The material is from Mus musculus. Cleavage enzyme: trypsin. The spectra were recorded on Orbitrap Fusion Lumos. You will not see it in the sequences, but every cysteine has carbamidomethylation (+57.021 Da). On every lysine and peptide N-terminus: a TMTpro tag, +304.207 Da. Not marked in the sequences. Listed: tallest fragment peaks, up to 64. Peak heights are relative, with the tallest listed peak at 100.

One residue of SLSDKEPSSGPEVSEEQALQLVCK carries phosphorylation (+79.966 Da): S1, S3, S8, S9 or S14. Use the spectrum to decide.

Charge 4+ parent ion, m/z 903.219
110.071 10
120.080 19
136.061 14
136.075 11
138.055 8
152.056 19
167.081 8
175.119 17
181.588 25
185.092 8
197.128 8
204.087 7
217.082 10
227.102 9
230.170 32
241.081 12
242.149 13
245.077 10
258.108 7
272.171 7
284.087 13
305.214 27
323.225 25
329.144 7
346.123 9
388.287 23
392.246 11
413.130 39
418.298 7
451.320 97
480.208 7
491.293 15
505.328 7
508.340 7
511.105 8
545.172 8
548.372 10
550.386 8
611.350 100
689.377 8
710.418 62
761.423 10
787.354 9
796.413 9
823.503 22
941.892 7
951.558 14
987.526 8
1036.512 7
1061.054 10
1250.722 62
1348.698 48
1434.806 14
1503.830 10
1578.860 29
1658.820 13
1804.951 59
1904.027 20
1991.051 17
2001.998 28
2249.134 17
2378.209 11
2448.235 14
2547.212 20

It is on S3, making the peptide SLS[Phospho]DKEPSSGPEVSEEQALQLVCK. Placement on S3 fits b1 at 392.246 and b2 at 505.328; placement on S1 does not. For b4 at 787.354 and b6 at 1348.698, S3 gives a match and placement on S8 gives none. Ion(s) b4 at 787.354 and b6 at 1348.698: match for S3, no match for S9.

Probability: 0.99
Matched peaks: y1 +K 451.320, y2 +C 611.350, y3 +V 710.418, y4 +L 823.503, y5 +Q 951.558, y10^2+ 761.423, y15 1991.051, b1 +S 392.246, b2 +L 505.328, b4 +S[Phospho]D 787.354, b6 +KE 1348.698, b13 2001.998, y11-NH3^2+ 796.413, b4-H3PO4 689.377, b6-H3PO4 1250.722, b8-H3PO4 1434.806, b10-H3PO4 1578.860, b10-H2O 1658.820, b12-H3PO4 1804.951, b13-H3PO4 1904.027, b14-NH3^2+ 1036.512, b16-H3PO4 2249.134, b18-H3PO4 2448.235, int PS-H2O 167.081, int PS 185.092, int SE 217.082, int EP 227.102, int LQ 242.149, int EQ 258.108, int EQA 329.144, int SEE 346.123, whole tag 305.214